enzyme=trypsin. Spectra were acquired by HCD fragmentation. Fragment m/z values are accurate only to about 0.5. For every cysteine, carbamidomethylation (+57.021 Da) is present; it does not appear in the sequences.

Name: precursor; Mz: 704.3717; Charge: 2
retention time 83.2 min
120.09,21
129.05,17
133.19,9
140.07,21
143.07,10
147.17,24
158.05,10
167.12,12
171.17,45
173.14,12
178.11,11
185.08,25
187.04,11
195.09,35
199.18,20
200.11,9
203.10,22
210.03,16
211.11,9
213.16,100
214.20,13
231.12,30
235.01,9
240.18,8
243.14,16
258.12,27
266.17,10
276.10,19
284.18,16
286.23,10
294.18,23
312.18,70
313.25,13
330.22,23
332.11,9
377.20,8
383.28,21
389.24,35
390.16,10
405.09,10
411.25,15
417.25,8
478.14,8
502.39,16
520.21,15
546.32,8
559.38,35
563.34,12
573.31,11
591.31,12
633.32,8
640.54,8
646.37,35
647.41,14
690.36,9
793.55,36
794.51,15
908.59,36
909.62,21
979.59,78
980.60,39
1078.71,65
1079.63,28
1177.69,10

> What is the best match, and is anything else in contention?
  ETVVADFSGLLEK (prob. 99%)

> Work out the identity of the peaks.
147.17 (y1), 276.10 (y2), 389.24 (y3), 502.39 (y4), 559.38 (y5), 646.37 (y6), 793.55 (y7), 908.59 (y8), 979.59 (y9), 1078.71 (y10), 1177.69 (y11), 231.12 (b2), 330.22 (b3), 213.16 (b2-H2O), 312.18 (b3-H2O), 411.25 (b4-H2O), 203.10 (a2), 120.09 (F immonium), 390.16 (y3 M+1), 647.41 (y6 M+1), 794.51 (y7 M+1), 909.62 (y8 M+1), 980.60 (y9 M+1), 1079.63 (y10 M+1)

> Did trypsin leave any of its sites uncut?
Missed cleavages: none.

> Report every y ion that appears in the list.
y1, y2, y3, y4, y5, y6, y7, y8, y9, y10 and y11.